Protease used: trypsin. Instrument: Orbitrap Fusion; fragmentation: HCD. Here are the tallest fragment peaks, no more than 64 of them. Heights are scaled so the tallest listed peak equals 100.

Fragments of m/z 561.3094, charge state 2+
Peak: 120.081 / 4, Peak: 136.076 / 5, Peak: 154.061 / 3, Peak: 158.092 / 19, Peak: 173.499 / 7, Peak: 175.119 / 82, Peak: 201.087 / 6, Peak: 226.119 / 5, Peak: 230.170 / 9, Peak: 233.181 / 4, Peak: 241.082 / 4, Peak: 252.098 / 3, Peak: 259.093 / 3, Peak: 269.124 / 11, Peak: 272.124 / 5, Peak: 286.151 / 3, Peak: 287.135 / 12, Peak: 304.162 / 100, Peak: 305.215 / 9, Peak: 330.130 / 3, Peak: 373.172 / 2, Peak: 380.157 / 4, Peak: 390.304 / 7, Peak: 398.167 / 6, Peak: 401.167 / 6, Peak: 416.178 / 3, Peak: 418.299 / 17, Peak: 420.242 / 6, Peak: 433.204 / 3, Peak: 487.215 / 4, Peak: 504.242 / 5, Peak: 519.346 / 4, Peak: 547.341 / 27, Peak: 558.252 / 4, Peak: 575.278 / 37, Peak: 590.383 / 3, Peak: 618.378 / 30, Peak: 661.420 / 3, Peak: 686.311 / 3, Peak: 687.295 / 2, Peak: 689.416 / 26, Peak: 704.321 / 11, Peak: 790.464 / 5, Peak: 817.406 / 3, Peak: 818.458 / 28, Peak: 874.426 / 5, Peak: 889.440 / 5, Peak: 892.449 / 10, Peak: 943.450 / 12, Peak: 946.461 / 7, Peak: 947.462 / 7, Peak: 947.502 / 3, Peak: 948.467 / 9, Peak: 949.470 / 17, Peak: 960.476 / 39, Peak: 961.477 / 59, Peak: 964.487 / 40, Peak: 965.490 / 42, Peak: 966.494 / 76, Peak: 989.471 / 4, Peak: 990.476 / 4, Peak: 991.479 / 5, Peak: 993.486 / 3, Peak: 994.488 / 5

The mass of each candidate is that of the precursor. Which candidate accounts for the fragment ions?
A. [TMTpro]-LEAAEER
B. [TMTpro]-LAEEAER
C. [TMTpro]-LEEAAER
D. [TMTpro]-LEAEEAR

(A)

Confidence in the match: 99%
Assignments: 158.092 -> y1-NH3, 175.119 -> y1, 201.087 -> int(EA), 241.082 -> int(EE-H2O), 259.093 -> int(EE), 272.124 -> int(EAA), 286.151 -> y2-H2O, 287.135 -> y2-NH3, 304.162 -> y2, 305.215 -> tag ion, 330.130 -> int(AEE), 390.304 -> a1, 401.167 -> int(EAAE), 416.178 -> y3-NH3, 418.299 -> b1, 433.204 -> y3, 487.215 -> y4-NH3, 504.242 -> y4, 519.346 -> a2, 547.341 -> b2, 558.252 -> y5-NH3, 575.278 -> y5, 590.383 -> a3, 618.378 -> b3, 661.420 -> a4, 686.311 -> y6-H2O, 687.295 -> y6-NH3, 689.416 -> b4, 704.321 -> y6, 790.464 -> a5, 818.458 -> b5, 947.502 -> b6